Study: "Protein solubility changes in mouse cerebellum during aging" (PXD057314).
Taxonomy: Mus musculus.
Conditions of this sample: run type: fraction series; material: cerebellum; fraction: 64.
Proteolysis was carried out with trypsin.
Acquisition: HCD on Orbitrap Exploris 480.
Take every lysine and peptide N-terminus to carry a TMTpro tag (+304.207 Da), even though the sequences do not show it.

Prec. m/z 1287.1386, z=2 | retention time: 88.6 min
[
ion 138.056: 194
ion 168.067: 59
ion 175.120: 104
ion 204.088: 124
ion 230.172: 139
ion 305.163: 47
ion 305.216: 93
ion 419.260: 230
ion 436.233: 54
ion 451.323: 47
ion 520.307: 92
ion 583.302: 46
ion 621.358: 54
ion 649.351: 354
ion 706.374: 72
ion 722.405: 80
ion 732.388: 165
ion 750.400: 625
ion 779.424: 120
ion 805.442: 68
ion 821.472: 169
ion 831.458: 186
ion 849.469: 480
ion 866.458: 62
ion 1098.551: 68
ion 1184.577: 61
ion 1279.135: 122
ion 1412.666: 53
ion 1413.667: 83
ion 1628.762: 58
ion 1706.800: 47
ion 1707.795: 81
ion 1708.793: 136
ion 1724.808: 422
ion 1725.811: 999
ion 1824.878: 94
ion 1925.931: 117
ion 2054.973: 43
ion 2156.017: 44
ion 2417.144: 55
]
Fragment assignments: 175.120 -> y1, 436.233 -> y3, 583.302 -> y4, 779.424 -> y6, 866.458 -> y7, 1184.577 -> y11, 1412.666 -> y13, 1724.808 -> y16, 419.260 -> b1, 520.307 -> b2, 649.351 -> b3, 750.400 -> b4, 849.469 -> b5, 305.163 -> y2-NH3, 1706.800 -> y16-H2O, 732.388 -> b4-H2O, 831.458 -> b5-H2O, 621.358 -> a3, 722.405 -> a4, 821.472 -> a5, 305.216 -> intact tag, 1413.667 -> y13 isotope, 1707.795 -> y16-H2O isotope, 1708.793 -> y16-H2O 2nd isotope
Match: NTETVPSQNNSGSSSPVFNFR
Conf.: secure
Mods: only the fixed ones
Mass error: +5.7 ppm
Matched intensity: 63%
Cleavages seen: 12 of 20
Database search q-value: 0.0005
Observed mass: 2572.263 Da